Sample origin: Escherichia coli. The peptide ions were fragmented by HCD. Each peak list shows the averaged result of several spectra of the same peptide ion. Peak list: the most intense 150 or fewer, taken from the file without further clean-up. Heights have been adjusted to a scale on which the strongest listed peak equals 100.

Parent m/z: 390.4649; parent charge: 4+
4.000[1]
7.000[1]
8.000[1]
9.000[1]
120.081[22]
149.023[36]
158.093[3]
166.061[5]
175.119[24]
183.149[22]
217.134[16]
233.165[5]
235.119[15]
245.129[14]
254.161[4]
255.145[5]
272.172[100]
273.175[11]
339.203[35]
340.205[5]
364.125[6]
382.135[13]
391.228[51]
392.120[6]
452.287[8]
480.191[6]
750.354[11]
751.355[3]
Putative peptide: PIQLPFIPHEDPR - 90%
PTMs: none
Chemical formula: C73H111N19O19
Bonds covered: 5 of 12
Order taken from the database: P1-Q3, P5-I7, P8-D11
Labelled peaks: 120.081: immonium F, 158.093: y1-NH3, 175.119: y1, 183.149: a2, 217.134: int PF-CO, 235.119: int PH, 245.129: int PF, 254.161: y2-H2O, 255.145: y2-NH3, 272.172: y2, 273.175: y2+i, 339.203: b3, 340.205: b3+i, 364.125: int HED-H2O, 382.135: int HED, 452.287: b4, 750.354: y6, 751.355: y6+i